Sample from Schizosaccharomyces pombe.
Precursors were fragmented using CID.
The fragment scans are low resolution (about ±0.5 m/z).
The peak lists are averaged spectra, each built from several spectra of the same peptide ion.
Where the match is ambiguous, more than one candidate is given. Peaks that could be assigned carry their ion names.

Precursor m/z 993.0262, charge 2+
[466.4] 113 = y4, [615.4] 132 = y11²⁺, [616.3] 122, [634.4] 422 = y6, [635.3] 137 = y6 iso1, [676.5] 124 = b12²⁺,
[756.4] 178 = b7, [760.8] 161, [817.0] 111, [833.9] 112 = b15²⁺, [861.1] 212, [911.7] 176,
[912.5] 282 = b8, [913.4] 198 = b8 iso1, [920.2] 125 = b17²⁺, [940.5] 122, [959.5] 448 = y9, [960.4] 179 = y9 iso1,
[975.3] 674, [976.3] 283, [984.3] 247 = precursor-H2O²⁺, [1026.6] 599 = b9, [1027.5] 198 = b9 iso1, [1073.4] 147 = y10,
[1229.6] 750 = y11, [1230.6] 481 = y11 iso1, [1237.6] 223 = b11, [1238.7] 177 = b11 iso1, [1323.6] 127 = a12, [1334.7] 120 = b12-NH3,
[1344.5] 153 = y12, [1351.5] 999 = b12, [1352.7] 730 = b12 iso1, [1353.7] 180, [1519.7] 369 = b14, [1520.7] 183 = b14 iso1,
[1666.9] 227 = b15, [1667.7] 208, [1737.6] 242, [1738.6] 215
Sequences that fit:
1. LSIVEVDRNPNNPAFATK (very high)
Mods: none; Formula: C87H141N25O28; Explained intensity: 75%; Source protein: Probable clathrin heavy chain (chc1, Q10161); Location: 227-244; Protein's organism: Schizosaccharomyces pombe; Order not shown by the fragments: L1-V6, P10-N11, P13-A14, A16-T17